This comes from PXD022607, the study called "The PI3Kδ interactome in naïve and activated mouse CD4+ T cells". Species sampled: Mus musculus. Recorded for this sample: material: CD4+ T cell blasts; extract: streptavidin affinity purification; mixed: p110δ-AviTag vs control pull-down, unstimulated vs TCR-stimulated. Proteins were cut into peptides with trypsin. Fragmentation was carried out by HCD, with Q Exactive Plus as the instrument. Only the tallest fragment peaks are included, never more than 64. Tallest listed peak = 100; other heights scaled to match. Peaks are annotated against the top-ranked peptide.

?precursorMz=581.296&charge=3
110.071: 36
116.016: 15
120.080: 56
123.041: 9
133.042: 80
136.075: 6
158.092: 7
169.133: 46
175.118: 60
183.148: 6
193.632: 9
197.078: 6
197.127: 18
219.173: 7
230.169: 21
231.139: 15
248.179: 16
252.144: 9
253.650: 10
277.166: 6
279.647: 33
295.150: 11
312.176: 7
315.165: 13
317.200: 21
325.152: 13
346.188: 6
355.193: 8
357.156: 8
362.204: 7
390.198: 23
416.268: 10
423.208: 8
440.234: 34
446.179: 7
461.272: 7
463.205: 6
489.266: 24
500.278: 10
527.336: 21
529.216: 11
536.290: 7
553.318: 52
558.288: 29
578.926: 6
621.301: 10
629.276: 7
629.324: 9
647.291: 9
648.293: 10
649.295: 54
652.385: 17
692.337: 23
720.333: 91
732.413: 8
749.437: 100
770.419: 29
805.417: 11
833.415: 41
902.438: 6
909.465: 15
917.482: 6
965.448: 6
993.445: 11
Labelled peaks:
175.118,y1 +R
312.176,y2 +H
440.234,y4 +GA
553.318,y5 +L
277.166,y5^2
652.385,y6 +V
749.437,y7 +P
909.465,y8 +C(cam)
390.198,b1 +(tmt)-C(cam)
489.266,b2 +V
649.295,b3 +C(cam)
720.333,b4 +A
833.415,b5 +L
993.445,b6 +C(cam)
158.092,y1-NH3
295.150,y2-NH3
423.208,y4-NH3
536.290,y5-NH3
732.413,y7-NH3
362.204,a1
461.272,a2
621.301,a3
692.337,a4
805.417,a5
965.448,a6
169.133,int(PV-CO)
197.127,int(PV)
357.156,int(C(cam)PV)
110.071,imm H
133.042,imm C(cam)
230.169,cleaved tag
Suggested sequence: (tmt)-C(cam)VC(cam)ALC(cam)PVLGAHR
Certainty: 99%
PTMs: a TMT 6/10/11-plex tag on the N-terminus, carbamidomethylation on C1, carbamidomethylation on C3 and carbamidomethylation on C6
Molecular formula: C70[13C]4H125N22[15N]O19S3
Calculated monoisotopic mass: 1740.8789 Da
Bonds covered: 11 of 12
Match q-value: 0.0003
Source protein: Tripartite motif-containing protein 14 (Trim14, Q8BVW3)
Protein positions: 40-52
Taxon: Mus musculus
Stretches of unproven order: G10-A11